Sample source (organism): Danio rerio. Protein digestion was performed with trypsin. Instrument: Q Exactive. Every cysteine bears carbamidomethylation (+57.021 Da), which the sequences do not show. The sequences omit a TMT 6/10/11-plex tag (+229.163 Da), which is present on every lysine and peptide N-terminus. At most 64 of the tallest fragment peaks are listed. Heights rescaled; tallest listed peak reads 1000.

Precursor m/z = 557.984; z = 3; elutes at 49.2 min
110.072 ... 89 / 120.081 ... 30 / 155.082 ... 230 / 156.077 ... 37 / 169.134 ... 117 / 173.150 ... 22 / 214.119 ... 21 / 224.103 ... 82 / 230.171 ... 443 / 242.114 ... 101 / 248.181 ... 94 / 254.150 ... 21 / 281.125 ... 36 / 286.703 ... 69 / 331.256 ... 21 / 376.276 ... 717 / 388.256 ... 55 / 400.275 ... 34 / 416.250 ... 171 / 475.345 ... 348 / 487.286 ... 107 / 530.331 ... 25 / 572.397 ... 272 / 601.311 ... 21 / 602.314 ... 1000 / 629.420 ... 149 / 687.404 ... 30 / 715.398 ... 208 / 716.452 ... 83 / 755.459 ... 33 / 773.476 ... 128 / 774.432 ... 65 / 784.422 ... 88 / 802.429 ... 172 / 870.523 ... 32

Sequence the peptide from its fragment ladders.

Precursor neutral mass is 1670.930 Da (m/z 557.984, charge state 3+).

With water plus a proton (19.018) as the starting point, the y ladder from the C-terminus reads:
y1 376.276: +357.258 = K(+229.16)
y2 475.345: +99.069 = V
y3 572.397: +97.052 = P
y4 629.420: +57.023 = G
y5 716.452: +87.032 = S
y6 773.476: +57.024 = G
y7 870.523: +97.047 = P
Last y -> MH+ (whole peptide): 801.41 = a gap, not read here

b ions read from the N-terminal end; the starting point is a proton (1.007):
b1 416.250: +415.243 = W with the terminal +229.16
b2 487.286: +71.036 = A
b3 602.314: +115.028 = D
b4 715.398: +113.084 = L/I
b5 802.429: +87.031 = S

Matched to WADLSPGSGPVK, 1670.940 Da calc. Telling L from I takes more than these masses.

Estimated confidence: very high
Peak assignments: 376.276 y(1) +K, 475.345 y(2) +V, 572.397 y(3) +P, 286.703 y(3)^2+, 629.420 y(4) +G, 716.452 y(5) +S, 773.476 y(6) +G, 870.523 y(7) +P, 416.250 b(1) +W, 487.286 b(2) +A, 602.314 b(3) +D, 715.398 b(4) +L, 802.429 b(5) +S, 755.459 y(6)-H2O, 784.422 b(5)-H2O, 388.256 a(1), 687.404 a(4), 774.432 a(5), 155.082 int(PG), 224.103 int(SPG-H2O), 242.114 int(SPG), 254.150 int(GPV), 230.171 tag ion